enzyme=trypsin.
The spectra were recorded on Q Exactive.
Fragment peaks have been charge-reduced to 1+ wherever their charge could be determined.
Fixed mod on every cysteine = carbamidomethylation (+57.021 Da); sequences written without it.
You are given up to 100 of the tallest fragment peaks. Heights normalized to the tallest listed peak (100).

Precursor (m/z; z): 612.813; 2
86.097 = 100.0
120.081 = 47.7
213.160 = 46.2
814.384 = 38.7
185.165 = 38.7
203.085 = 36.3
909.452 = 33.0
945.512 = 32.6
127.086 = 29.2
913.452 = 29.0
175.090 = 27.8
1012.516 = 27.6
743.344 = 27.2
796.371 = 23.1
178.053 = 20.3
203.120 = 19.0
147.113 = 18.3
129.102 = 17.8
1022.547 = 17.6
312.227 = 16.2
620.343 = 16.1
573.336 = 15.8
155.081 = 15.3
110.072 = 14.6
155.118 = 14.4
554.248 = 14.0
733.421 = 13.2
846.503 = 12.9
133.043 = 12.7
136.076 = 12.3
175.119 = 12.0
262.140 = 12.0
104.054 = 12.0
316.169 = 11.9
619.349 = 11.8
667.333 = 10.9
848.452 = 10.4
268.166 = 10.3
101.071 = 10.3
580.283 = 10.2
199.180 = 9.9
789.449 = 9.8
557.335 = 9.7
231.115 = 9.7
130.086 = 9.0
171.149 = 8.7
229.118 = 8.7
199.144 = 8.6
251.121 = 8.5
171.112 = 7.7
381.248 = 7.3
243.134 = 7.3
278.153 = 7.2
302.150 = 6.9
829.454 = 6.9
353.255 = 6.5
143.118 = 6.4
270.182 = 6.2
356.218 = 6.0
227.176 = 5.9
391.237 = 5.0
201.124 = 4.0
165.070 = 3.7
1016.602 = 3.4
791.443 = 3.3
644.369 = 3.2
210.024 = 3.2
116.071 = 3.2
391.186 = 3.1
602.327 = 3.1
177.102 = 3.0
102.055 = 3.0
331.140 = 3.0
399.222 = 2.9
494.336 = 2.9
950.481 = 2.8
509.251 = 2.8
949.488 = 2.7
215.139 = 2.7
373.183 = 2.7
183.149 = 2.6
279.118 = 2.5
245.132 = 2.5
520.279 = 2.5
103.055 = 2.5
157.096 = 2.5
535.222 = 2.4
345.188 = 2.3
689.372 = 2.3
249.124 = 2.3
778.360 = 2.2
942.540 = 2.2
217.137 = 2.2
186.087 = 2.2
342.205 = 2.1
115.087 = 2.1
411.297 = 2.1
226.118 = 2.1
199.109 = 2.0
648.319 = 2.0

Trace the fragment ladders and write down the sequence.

Given a precursor m/z of 612.813 and a charge of 2+, the neutral mass equals 1223.611 Da.

For the y series, read from the C-terminus and start from water plus a proton (19.018):
y1 147.113: +128.095 = K
y2 262.140: +115.027 = D
y3 391.186: +129.046 = E
y4 554.248: +163.062 = Y
y5 667.333: +113.085 = L/I
y6 796.371: +129.038 = E
y7 909.452: +113.081 = L/I
y8 1022.547: +113.095 = L/I
Last y ion to MH+: 202.07 = a mass that would fit A + M, or D + S

The b series is read from the N-terminus and starts from a proton (1.007):
b2 203.085: +202.078 = a mass that would fit A + M, or D + S, or T + T
b3 316.169: +113.084 = L/I

The steps fix (202.078 Da)LLELYEDK, where a mass stands for residues that they leave open. L = Leu or Ile.

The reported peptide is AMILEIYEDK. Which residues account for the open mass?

AM accounts for the 202.078 gap (calc. 202.078).
Whole peptide: calculated 1223.611 Da, measured 1223.611.

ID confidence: very high
Marked peaks: 86.097 is Imm-L/I, 102.055 is Imm-E, 104.054 is Imm-M, 129.102 is y1-H2O, 130.086 is y1-NH3, 136.076 is Imm-Y, 147.113 is y1, 175.090 is a2, 203.085 is b2, 262.140 is y2, 316.169 is b3, 356.218 is internal ILE, 391.186 is y3, 554.248 is y4, 667.333 is y5, 778.360 is y6-H2O, 796.371 is y6, 909.452 is y7, 1022.547 is y8